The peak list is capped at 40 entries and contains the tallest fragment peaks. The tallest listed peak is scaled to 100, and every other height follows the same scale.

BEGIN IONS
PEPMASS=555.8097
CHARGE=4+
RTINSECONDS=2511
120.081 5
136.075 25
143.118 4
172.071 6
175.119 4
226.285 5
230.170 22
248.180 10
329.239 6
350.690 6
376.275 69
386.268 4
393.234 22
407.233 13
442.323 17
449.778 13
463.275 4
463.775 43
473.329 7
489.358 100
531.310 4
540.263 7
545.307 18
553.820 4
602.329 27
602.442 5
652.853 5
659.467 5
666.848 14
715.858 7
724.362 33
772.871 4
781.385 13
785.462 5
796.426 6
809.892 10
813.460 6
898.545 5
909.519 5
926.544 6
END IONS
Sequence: (+229.16)-RGPC(+57.02)IIYNEDNGIIK(+229.16) (0.99)
Monoisotopic mass: 2219.2138 Da | Species: Homo sapiens | Measured neutral mass: 2219.210 Da
Fragment annotation:
mz,ion
136.075,imm Y
172.071,internal NG
230.170,tag ion
350.690,b4(2+)
376.275,y1
386.268,b1
407.233,b5(2+)
463.775,b6(2+)
489.358,y2
545.307,b7(2+)
602.329,b8(2+)
602.442,y3
659.467,y4
666.848,b9(2+)
715.858,b10-NH3(2+)
724.362,b10(2+)
772.871,b11-NH3(2+)
781.385,b11(2+)
785.462,a5
796.426,b5-NH3
809.892,b12(2+)
813.460,b5
898.545,a6
909.519,b6-NH3
926.544,b6

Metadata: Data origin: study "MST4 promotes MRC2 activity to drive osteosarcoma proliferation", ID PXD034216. Sample source (organism): Homo sapiens. Experimental condition: strain: SaOS-2; material: osteosarcoma cells; tmt mix: MST4 overexpression and empty vector control, three replicates each. The digesting enzyme was trypsin. Run on Orbitrap Fusion, fragmented with HCD.